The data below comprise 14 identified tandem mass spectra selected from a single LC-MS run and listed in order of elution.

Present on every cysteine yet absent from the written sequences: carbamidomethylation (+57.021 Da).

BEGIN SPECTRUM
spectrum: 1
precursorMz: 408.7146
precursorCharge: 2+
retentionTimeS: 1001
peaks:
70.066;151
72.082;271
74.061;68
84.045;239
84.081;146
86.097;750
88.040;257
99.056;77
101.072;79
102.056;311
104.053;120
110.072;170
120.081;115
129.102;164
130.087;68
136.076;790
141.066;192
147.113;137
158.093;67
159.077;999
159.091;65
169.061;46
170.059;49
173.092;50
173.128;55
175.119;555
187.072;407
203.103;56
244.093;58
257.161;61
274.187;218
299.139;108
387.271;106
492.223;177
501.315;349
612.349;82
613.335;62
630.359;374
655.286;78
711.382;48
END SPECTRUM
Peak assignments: 175.119 is y1, 274.187 is y2, 387.271 is y3, 501.315 is y4, 630.359 is y5, 187.072 is b2, 158.093 is y1-NH3, 257.161 is y2-NH3, 612.349 is y5-H2O, 613.335 is y5-NH3, 169.061 is b2-H2O, 88.040 is a1, 159.077 is a2, 244.093 is int. EN, 72.082 is immonium V, 84.045 is immonium E-H2O, 86.097 is immonium L/I, 102.056 is immonium E
First choice: DAENLVR 99%
Formula: C33H57N11O13

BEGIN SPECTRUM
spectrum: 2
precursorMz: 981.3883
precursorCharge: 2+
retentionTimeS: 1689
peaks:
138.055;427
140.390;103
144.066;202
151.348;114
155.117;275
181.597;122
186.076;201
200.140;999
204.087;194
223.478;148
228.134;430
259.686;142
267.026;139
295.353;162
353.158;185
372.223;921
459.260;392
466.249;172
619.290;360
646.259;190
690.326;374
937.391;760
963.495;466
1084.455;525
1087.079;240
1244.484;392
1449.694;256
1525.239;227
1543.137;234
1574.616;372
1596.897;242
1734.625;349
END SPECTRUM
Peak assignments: 372.223 is y4, 459.260 is y5, 619.290 is y6, 690.326 is y7, 937.391 is y9, 1084.455 is y10, 1244.484 is y11, 1574.616 is y14, 1734.625 is y15, 228.134 is b2, 200.140 is a2
First choice: NICSDQCFSCACSPGAK 99%
Formula: C76H120N24O29S4

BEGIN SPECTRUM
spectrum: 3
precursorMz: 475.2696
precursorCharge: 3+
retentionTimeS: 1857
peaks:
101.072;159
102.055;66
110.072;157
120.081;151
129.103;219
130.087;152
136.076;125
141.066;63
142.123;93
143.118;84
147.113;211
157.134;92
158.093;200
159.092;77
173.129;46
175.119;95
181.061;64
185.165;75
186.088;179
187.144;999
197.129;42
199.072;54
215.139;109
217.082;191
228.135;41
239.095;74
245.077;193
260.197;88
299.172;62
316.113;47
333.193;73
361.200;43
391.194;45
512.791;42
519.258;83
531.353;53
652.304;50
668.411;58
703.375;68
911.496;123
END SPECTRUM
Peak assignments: 147.113 is y1, 260.197 is y2, 187.144 is y3^2+, 531.353 is y5, 668.411 is y6, 911.496 is y8, 512.791 is y9^2+, 215.139 is b2, 129.103 is y1-H2O, 130.087 is y1-NH3, 197.129 is b2-H2O, 158.093 is int. NA-CO, 186.088 is int. NA, 228.135 is int. IN, 299.172 is int. INA, 102.055 is immonium E, 110.072 is immonium H
First choice: TINAINEHASILK 99%
Formula: C62H106N18O20

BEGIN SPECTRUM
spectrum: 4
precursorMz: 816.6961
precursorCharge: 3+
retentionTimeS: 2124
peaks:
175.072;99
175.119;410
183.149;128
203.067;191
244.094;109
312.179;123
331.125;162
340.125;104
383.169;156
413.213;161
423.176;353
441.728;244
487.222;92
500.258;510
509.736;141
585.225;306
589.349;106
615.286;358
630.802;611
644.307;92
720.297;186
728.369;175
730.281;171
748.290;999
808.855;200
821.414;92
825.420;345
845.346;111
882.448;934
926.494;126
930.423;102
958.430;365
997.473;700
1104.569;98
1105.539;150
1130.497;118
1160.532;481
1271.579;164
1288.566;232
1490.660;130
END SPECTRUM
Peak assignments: 175.119 is y1, 312.179 is y2, 500.258 is y4, 615.286 is y5, 728.369 is y6, 825.420 is y7, 413.213 is y7^2+, 882.448 is y8, 441.728 is y8^2+, 997.473 is y9, 1160.532 is y10, 1490.660 is y13, 175.072 is b2, 383.169 is b4, 585.225 is b6, 748.290 is b7, 845.346 is b8, 423.176 is b8^2+, 958.430 is b9, 1271.579 is y11-NH3, 730.281 is b7-H2O, 720.297 is a7, 203.067 is int. SD, 244.094 is int. DQ, 331.125 is int. SDQ, 340.125 is int. HSD
First choice: SSAHSDYPISDQYDGPLDSTHR 99%
Formula: C103H150N30O40

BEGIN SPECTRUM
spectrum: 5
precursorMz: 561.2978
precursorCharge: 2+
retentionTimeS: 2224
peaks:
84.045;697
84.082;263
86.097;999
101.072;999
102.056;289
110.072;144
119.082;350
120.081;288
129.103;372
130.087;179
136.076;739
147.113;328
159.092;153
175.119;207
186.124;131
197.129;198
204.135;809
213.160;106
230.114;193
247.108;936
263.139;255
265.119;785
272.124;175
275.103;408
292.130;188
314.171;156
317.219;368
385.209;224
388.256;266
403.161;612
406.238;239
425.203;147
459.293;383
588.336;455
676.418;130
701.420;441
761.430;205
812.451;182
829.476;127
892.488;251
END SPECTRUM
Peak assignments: 147.113 is y1, 204.135 is y2, 317.219 is y3, 388.256 is y4, 459.293 is y5, 588.336 is y6, 701.420 is y7, 829.476 is y8, 129.103 is y1-H2O, 130.087 is y1-NH3, 186.124 is y2-H2O, 812.451 is y8-NH3, 406.238 is y8-H2O^2+, 275.103 is b2-H2O, 403.161 is b3-H2O, 102.056 is a1, 265.119 is a2, 272.124 is int. EAA, 292.130 is int. YQ, 314.171 is int. LEA, 385.209 is int. LEAA, 84.045 is immonium E-H2O, 84.082 is immonium K-NH3, 86.097 is immonium L/I, 101.072 is immonium Q, 136.076 is immonium Y
First choice: EYQLEAAIGK 99%
Formula: C50H80N12O17

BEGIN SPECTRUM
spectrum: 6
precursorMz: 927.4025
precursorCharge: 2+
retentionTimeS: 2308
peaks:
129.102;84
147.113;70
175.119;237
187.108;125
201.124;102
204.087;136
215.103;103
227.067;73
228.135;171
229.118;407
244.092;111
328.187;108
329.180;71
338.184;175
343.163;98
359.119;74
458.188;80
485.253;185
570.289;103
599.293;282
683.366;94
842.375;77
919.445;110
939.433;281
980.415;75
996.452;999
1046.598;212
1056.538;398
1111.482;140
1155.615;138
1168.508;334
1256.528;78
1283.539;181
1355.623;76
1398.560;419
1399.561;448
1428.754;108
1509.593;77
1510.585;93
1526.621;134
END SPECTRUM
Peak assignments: 175.119 is y1, 338.184 is y2, 485.253 is y3, 599.293 is y4, 842.375 is y6, 939.433 is y7, 996.452 is y8, 1111.482 is y9, 1168.508 is y10, 1283.539 is y11, 1398.560 is y12, 1526.621 is y13, 229.118 is b2, 328.187 is b3, 1509.593 is y13-NH3, 201.124 is a2, 187.108 is int. DV-CO, 215.103 is int. DV, 228.135 is int. VQ, 244.092 is int. QD, 343.163 is int. DVQ, 359.119 is int. QDD, 458.188 is int. DVQD, 1399.561 is y12 M+1, 1510.585 is y13-NH3 M+1
First choice: IDVQDDGDGPNENFYR 99%
Formula: C78H112N22O31

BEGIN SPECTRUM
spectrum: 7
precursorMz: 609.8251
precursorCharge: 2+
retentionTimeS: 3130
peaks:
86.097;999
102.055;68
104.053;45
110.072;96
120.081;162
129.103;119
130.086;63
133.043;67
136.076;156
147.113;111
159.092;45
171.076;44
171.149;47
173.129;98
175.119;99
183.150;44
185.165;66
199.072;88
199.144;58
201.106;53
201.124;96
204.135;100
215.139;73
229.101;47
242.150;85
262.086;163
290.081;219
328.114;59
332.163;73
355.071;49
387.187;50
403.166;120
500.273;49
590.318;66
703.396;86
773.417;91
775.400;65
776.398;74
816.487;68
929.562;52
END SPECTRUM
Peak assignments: 147.113 is y1, 204.135 is y2, 590.318 is y6, 703.396 is y7, 816.487 is y8, 929.562 is y9, 290.081 is b2, 403.166 is b3, 129.103 is y1-H2O, 130.086 is y1-NH3, 133.043 is a1, 262.086 is a2, 173.129 is int. LS-CO, 201.124 is int. LS, 242.150 is int. ALG, 387.187 is int. LSDA, 86.097 is immonium L/I, 102.055 is immonium E
First choice: CELLLSDALGK 99%
Formula: C52H91N13O18S

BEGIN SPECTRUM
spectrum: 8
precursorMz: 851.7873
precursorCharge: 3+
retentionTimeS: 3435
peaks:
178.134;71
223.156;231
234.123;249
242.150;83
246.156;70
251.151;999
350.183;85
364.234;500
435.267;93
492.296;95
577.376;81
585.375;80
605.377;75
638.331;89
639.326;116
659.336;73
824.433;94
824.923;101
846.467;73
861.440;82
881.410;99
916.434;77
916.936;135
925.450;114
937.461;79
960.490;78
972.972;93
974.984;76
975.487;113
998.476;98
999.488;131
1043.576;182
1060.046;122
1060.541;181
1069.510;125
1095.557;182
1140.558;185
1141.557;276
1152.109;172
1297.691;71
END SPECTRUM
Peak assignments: 577.376 is y5, 960.490 is y8, 1297.691 is y11, 824.433 is y15^2+, 925.450 is y17^2+, 974.984 is y18^2+, 1060.046 is y20^2+, 1095.557 is y21^2+, 1152.109 is y22^2+, 251.151 is b2, 364.234 is b3, 435.267 is b4, 492.296 is b5, 605.377 is b6, 916.434 is y17-H2O^2+, 916.936 is y17-NH3^2+, 223.156 is a2, 242.150 is int. LAG, 975.487 is y18^2+ M+1, 1060.541 is y20^2+ M+1
First choice: LHLAGLVSDGGVHSHIDHMFALVK 90%
Formula: C115H181N33O31S

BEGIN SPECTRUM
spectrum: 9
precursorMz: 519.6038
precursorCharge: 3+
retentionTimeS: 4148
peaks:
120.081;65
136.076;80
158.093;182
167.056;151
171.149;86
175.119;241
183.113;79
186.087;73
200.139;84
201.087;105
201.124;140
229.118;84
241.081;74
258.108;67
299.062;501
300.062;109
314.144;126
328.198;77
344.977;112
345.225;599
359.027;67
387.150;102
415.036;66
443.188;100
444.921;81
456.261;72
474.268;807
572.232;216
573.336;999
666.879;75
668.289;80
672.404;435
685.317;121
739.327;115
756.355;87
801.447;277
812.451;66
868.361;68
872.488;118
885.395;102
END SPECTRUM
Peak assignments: 175.119 is y1, 345.225 is y3, 474.268 is y4, 573.336 is y5, 672.404 is y6, 801.447 is y7, 872.488 is y8, 186.087 is b2, 314.144 is b3, 443.188 is b4, 572.232 is b5, 685.317 is b6, 756.355 is b7, 885.395 is b8, 328.198 is y3-NH3, 456.261 is y4-H2O, 668.289 is b6-NH3, 739.327 is b7-NH3, 868.361 is b8-NH3, 158.093 is a2, 201.087 is int. AE, 201.124 is int. EV-CO, 229.118 is int. EV, 258.108 is int. QE, 387.150 is int. QEE
First choice: NAQEELAEVVEGLR 99%
Formula: C65H109N19O25

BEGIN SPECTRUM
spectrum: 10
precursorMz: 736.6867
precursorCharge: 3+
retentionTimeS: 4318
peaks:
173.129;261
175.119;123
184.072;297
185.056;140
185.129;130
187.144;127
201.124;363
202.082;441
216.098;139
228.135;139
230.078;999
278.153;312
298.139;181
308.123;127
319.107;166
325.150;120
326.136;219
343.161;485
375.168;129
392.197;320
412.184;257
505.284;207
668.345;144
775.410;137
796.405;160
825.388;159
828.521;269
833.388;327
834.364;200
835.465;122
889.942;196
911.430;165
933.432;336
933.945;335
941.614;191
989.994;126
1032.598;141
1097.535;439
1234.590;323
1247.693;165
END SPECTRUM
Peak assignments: 278.153 is y2, 392.197 is y3, 505.284 is y4, 668.345 is y5, 796.405 is y6, 911.430 is y7, 1097.535 is y9, 1234.590 is y10, 833.388 is y14^2+, 889.942 is y15^2+, 989.994 is y17^2+, 230.078 is b2, 343.161 is b3, 375.168 is y3-NH3, 325.150 is b3-H2O, 326.136 is b3-NH3, 412.184 is b4-H2O, 202.082 is a2, 173.129 is int. LS-CO, 201.124 is int. LS, 228.135 is int. LN, 319.107 is int. CGT
First choice: NDLSICGTLHSVDQYLNMK 99%
Formula: C93H150N26O32S2

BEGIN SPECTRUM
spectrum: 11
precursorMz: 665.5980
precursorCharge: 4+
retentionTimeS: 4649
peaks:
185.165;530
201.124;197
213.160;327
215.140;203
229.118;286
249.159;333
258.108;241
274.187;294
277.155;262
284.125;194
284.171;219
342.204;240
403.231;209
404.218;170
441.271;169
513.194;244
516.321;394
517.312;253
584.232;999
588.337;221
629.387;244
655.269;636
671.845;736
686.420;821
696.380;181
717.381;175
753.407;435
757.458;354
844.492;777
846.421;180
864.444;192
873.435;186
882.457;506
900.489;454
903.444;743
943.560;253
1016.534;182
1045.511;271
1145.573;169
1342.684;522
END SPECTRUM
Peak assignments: 274.187 is y2, 403.231 is y3, 516.321 is y4, 686.420 is y6, 757.458 is y7, 844.492 is y8, 943.560 is y9, 277.155 is b2, 249.159 is a2, 258.108 is int. ADA, 284.125 is int. PAD, 342.204 is int. LEV
First choice: IYLGGTSPADAENVAEGAVSAGLLEVR 90%
Formula: C115H187N31O41

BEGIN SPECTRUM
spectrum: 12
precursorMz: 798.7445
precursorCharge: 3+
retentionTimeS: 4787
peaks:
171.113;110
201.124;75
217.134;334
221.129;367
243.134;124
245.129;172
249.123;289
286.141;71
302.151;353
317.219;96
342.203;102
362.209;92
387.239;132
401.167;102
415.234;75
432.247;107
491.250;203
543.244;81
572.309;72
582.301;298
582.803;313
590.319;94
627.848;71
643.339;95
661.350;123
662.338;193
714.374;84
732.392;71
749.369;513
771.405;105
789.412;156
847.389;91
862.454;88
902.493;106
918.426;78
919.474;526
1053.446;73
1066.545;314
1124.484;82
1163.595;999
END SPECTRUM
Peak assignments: 317.219 is y3, 432.247 is y4, 662.338 is y6, 749.369 is y7, 862.454 is y8, 919.474 is y9, 1066.545 is y10, 1163.595 is y11, 582.301 is y11^2+, 249.123 is b2, 362.209 is b3, 491.250 is b4, 590.319 is b5, 661.350 is b6, 732.392 is b7, 789.412 is b8, 902.493 is b9, 572.309 is b5-H2O, 643.339 is b6-H2O, 714.374 is b7-H2O, 771.405 is b8-H2O, 221.129 is a2, 171.113 is int. VA, 201.124 is int. IS, 217.134 is int. PF-CO, 243.134 is int. LE, 245.129 is int. PF, 286.141 is int. GID, 302.151 is int. PFG, 342.203 is int. LEV, 401.167 is int. GIDD, 415.234 is int. PFGI, 582.803 is y11^2+ M+1
First choice: TFLEVAAGIDDVPFGISTEDAVK 99%
Formula: C108H168N24O37

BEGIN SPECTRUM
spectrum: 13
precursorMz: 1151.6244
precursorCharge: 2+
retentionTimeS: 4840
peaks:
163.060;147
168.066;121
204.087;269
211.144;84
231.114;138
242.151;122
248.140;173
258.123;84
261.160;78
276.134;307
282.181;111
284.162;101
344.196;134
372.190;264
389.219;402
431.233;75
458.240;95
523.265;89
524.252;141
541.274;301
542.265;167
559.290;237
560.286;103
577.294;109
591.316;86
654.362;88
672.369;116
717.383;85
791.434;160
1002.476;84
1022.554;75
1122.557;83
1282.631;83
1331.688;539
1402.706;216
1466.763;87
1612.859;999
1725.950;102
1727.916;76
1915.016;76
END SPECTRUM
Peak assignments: 591.316 is y5, 791.434 is y7, 1331.688 is y12, 1612.859 is y15, 1725.950 is y16, 276.134 is b2, 389.219 is b3, 577.294 is b5, 258.123 is b2-H2O, 372.190 is b3-NH3, 458.240 is b4-H2O, 559.290 is b5-H2O, 672.369 is b6-H2O, 248.140 is a2, 211.144 is int. LP, 261.160 is int. FI, 282.181 is int. PIA
First choice: QFISTLPIAPLSQDSIMELAK 90%
Formula: C104H172N24O32S

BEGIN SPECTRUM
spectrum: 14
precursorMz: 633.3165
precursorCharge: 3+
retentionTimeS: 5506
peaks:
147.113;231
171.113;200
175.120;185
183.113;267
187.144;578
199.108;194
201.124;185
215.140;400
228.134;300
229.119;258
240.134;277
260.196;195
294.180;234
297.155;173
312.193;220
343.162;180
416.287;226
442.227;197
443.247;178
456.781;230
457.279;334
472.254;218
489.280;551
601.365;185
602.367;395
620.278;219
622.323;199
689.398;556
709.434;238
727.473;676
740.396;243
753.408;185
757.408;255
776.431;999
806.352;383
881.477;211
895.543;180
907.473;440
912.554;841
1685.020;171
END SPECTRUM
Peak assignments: 175.120 is y1, 489.280 is y4, 602.367 is y5, 689.398 is y6, 776.431 is y7, 907.473 is y8, 472.254 is y4-NH3, 240.134 is b3-H2O
First choice: ASVADEFGTLMSSLNSLR 90%
Formula: C80H132N22O29S

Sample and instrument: The protein sample was treated with trypsin for digestion. Fragmentation by HCD.